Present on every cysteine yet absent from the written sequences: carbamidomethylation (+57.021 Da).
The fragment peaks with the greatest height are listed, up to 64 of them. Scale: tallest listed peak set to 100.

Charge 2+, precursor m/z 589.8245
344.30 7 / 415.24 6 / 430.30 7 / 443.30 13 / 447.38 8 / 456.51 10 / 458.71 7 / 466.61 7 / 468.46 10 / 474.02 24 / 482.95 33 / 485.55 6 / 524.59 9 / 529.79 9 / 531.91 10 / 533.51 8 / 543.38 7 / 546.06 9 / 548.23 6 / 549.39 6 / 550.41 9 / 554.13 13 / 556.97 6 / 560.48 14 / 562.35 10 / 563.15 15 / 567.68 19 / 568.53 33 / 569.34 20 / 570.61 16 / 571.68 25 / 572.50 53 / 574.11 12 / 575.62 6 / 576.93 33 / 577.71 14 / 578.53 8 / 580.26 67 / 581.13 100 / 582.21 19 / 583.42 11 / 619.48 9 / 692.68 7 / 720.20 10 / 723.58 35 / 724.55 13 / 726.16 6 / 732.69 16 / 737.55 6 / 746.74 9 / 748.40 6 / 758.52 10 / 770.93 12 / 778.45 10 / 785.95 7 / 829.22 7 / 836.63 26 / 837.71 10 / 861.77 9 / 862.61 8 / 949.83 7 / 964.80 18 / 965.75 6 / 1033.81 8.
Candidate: LTQLYLEGNK [very high]
Mods: none | Calculated monoisotopic mass: 1177.6343 Da | Intensity explained: 34% | Backbone bonds with an ion: 7 of 9 | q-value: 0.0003 | Precursor neutral mass: 1177.634 Da
Peaks accounted for: 581.13: prec-H2O(2+), 723.58: y6, 482.95: y8(2+), 836.63: y7, 964.80: y8, 732.69: b6, 560.48: y5, 724.55: y6 M+1, 837.71: y7 M+1, 456.51: b4, 619.48: b5, 861.77: b7, 533.51: y9(2+), 447.38: y4, 543.38: y5-NH3, 430.30: y4-NH3, 965.75: y8 M+1

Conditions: The sample analysed here came from Selaginella moellendorffii. Experimental condition: run type: fraction series; material: green tissue; extract: native protein extract, size exclusion chromatography; fraction: SEC fraction 30. Proteolysis: trypsin. Acquired on Orbitrap Fusion Lumos. Expect fragment mass errors of up to 0.5 m/z.